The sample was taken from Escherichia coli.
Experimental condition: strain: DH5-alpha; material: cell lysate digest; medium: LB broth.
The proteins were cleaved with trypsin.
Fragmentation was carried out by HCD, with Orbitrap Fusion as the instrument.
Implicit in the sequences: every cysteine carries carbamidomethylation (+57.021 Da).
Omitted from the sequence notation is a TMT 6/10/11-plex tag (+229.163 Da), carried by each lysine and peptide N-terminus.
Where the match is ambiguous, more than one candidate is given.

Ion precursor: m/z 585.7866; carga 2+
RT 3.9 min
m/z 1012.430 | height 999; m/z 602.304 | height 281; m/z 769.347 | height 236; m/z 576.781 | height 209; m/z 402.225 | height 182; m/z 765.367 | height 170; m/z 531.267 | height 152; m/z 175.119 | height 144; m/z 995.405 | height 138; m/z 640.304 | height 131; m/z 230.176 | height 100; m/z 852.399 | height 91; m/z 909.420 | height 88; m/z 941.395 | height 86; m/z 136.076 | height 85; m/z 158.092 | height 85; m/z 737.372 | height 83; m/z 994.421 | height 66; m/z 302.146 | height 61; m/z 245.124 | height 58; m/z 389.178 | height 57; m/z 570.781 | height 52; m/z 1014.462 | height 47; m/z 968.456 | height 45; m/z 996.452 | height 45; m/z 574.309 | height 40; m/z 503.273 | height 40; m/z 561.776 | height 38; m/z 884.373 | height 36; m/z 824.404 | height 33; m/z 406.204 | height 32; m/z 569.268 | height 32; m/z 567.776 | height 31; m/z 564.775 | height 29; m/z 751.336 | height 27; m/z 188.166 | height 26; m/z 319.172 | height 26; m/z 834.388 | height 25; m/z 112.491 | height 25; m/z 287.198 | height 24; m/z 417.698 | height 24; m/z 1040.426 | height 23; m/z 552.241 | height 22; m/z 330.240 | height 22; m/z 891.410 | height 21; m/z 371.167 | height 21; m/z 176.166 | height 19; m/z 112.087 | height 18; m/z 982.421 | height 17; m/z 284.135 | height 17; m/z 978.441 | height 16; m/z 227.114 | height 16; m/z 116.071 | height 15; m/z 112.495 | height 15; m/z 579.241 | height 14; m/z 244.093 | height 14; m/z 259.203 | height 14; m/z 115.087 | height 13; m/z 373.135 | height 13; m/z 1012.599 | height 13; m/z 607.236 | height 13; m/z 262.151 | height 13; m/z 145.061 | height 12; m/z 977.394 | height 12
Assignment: GDEAYSGSR
Match confidence: 99%
Elemental formula: C45[13C]4H76N13[15N]O19
Mass error: +6.0 ppm
Matched intensity: 46%
Order not fixed by the main ion series: none
Fragment ions: 112.087: immonium R-NH3 | 136.076: immonium Y | 145.061: internal SG | 158.092: y1-NH3 | 175.119: y1 | 245.124: y2-NH3 | 262.151: y2 | 302.146: y3-NH3 | 319.172: y3 | 389.178: y4-NH3 | 406.204: y4 | 552.241: y5-NH3 | 569.268: y5 | 576.781: parent-H2O²⁺ | 602.304: b4 | 640.304: y6 | 751.336: y7-H2O | 765.367: b5 | 769.347: y7 | 824.404: a6 | 834.388: b6-H2O | 852.399: b6 | 884.373: y8 | 891.410: b7-H2O | 909.420: b7 | 968.456: a8 | 978.441: b8-H2O | 996.452: b8